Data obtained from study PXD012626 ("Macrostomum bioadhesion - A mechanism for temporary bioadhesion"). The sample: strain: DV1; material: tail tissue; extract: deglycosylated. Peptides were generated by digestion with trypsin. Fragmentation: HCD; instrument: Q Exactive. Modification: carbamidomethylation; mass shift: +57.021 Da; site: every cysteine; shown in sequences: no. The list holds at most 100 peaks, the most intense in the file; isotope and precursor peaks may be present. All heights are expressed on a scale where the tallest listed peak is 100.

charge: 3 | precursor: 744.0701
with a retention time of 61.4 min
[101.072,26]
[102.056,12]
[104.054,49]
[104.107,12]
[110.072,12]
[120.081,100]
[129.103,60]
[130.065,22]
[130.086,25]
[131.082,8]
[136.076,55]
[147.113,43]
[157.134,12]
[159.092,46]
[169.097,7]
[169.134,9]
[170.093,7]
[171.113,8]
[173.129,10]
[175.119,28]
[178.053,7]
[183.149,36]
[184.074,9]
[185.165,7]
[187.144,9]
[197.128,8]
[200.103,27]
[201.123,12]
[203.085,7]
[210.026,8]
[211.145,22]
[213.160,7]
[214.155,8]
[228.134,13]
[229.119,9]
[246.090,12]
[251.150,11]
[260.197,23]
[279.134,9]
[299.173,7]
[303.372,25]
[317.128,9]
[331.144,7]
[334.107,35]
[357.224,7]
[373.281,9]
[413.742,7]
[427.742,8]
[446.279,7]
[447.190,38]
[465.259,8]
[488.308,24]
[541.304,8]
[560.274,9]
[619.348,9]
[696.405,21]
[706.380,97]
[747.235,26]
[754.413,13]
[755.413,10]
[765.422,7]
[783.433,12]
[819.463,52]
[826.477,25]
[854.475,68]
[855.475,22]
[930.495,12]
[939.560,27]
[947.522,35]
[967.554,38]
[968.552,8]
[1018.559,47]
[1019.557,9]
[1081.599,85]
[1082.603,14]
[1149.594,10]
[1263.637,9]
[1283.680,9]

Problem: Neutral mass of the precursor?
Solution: Taking the proton mass 1.00728 off the m/z and then multiplying by 3 gives 2229.188 Da.

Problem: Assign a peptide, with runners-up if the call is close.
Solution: VTRPIESALNMAQISMDLIK 99%

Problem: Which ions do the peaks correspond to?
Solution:
imm. Q	101.072
imm. E	102.056
imm. M	104.054
y1-H2O	129.103
y1-NH3	130.086
y1	147.113
a2	173.129
internal-PI-CO	183.149
y3²⁺	187.144
internal-AQ	200.103
b2	201.123
internal-MA	203.085
internal-PI	211.145
internal-LN	228.134
internal-DL	229.119
internal-NM	246.090
y2	260.197
internal-ALN	299.173
internal-NMA	317.128
internal-MAQ	331.144
internal-SMD	334.107
b3	357.224
y3	373.281
b8²⁺	427.742
internal-ISMD	447.190
y8-H2O²⁺	465.259
y4	488.308
b10²⁺	541.304
y5	619.348
b6	696.405
y6	706.380
b7-H2O	765.422
b7	783.433
y7	819.463
a8	826.477
b8	854.475
b8 M+1	855.475
y8-NH3	930.495
a9	939.560
y8	947.522
b9	967.554
b9 M+1	968.552
y9	1018.559
y9 M+1	1019.557
b10	1081.599
b10 M+1	1082.603
y10	1149.594
y11	1263.637
b12	1283.680